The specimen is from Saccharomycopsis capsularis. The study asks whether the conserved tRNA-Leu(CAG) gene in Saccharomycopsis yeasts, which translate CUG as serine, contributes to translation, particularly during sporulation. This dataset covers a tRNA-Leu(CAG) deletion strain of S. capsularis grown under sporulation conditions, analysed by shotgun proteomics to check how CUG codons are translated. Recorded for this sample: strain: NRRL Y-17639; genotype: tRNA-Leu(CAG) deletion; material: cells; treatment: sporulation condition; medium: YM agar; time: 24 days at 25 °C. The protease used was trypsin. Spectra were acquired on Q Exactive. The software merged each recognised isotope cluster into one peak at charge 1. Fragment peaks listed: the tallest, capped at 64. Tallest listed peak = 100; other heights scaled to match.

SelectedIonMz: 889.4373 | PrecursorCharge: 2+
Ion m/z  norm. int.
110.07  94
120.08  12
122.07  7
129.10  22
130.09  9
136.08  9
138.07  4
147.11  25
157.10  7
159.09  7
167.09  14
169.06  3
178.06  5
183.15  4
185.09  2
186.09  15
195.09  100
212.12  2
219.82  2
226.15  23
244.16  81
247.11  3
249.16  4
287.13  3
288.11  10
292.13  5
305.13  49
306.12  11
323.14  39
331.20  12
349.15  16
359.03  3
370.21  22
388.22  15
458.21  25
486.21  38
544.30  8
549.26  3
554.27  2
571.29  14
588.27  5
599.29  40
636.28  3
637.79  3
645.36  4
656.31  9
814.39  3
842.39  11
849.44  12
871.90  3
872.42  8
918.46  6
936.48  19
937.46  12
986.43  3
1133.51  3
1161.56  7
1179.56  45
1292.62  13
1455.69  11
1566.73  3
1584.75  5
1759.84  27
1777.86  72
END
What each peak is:
110.07  imm H
120.08  imm F
129.10  y(1)-H2O
130.09  y(1)-NH3
136.08  imm Y
147.11  y(1)
157.10  GV internal
159.09  imm W
167.09  a(2)
185.09  SP internal
186.09  GQ internal
195.09  b(2)
226.15  y(2)-H2O
244.16  y(2)
292.13  QY internal
305.13  b(3)-H2O
306.12  b(3)-NH3
323.14  b(3)
331.20  y(3)
349.15  GQY internal
370.21  y(4)-H2O
388.22  y(4)
458.21  a(4)
486.21  b(4)
544.30  y(6)
571.29  a(5)
599.29  b(5)
645.36  y(7)
656.31  b(6)
842.39  b(7)
849.44  y(9)
918.46  y(10)-H2O
936.48  y(10)
986.43  b(9)
1133.51  b(10)
1161.56  y(12)-H2O
1179.56  y(12)
1566.73  y(15)-NH3
1777.86  p
Likeliest peptide: HGQYIGWSGFTGVGSPK
Confidence: 99%
Formula: C82H116N22O23; Theoretical neutral mass: 1776.8584 Da; Order taken from the database: H1-G2, G12-V13